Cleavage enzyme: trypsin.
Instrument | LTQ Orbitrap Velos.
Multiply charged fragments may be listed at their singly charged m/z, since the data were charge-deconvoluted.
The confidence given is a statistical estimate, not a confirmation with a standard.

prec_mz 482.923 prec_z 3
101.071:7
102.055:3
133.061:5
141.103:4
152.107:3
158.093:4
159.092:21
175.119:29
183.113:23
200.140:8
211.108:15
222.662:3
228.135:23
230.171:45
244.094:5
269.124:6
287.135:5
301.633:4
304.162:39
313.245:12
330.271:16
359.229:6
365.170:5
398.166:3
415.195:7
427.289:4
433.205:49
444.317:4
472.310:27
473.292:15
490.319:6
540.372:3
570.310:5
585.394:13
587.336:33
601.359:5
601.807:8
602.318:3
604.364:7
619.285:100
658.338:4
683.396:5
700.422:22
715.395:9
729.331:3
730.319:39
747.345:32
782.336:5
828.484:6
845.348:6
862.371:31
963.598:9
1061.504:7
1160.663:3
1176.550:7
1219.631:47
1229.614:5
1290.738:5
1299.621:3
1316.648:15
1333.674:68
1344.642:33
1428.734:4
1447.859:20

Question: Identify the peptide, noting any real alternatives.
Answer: LNK[+229.1629]DQWEER
Reliability: 99%
Not ruled out: none found

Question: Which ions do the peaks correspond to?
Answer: 101.07 = immonium Q, 102.06 = immonium E, 158.09 = y1-NH3, 159.09 = immonium W, 175.12 = y1, 200.14 = a2, 211.11 = b2-NH3, 228.14 = b2, 230.17 = whole tag, 244.09 = int DQ, 287.14 = y2-NH3, 301.63 = y4-NH3++, 304.16 = y2, 365.17 = y5-H2O++, 415.20 = y3-H2O, 433.21 = y3, 444.32 = int NK[+229.1629]-CO, 472.31 = int NK[+229.1629], 473.29 = int K[+229.1629]D, 585.39 = b3, 587.34 = int NK[+229.1629]D, 601.81 = y7-NH3++, 619.29 = y4, 658.34 = y8-H2O++, 683.40 = b4-NH3, 700.42 = b4, 715.40 = int NK[+229.1629]DQ, 729.33 = y5-H2O, 730.32 = y5-NH3, 747.35 = y5, 828.48 = b5, 845.35 = y6-NH3, 862.37 = y6, 1219.63 = y7, 1316.65 = y8-NH3, 1333.67 = y8

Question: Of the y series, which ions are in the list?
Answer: y1, y2, y3, y4, y5, y6, y7 and y8.

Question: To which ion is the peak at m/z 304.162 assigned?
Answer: The signal at m/z 304.162 corresponds to y2, namely the last 2 residues (ER), charge 1+.